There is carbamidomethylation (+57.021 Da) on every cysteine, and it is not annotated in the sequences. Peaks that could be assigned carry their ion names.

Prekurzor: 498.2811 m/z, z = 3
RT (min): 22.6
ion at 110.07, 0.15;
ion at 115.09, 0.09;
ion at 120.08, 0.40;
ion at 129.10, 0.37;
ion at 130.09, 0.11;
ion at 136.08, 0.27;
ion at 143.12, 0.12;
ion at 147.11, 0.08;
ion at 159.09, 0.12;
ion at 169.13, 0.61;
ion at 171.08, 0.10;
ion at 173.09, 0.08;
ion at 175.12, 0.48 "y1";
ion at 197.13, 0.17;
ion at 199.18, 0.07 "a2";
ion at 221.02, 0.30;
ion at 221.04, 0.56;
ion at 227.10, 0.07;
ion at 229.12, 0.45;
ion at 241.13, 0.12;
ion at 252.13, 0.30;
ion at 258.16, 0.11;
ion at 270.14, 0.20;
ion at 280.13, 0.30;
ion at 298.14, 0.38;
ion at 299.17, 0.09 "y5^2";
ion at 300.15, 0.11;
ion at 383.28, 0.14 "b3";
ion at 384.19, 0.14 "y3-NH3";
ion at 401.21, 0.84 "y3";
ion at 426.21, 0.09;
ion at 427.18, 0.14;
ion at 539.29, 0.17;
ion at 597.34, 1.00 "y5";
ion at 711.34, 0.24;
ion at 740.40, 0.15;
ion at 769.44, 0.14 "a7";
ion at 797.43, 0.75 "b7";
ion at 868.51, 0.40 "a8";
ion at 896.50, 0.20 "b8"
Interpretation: LLRPMEGVPVPER (99%)
Mods: none
Chemical formula: C66H113N19O18S
Calculated mass: 1491.8232 Da
Explained intensity: 40%
Stretches of unproven order: L1-R3, P4-G7, P9-V10, P11-E12

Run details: Taxon: Toxoplasma gondii RH. The sample: strain: RH TIR1; material: tachyzoites grown in human foreskin fibroblasts; genotype: VMP1 auxin-inducible degron, HA-tagged; treatment: no auxin (IAA); time: 48 h post-infection; extract: anti-HA immunoprecipitate. Digestion of the proteins employed trypsin. Fragment spectra were generated by HCD and measured on Q Exactive HF.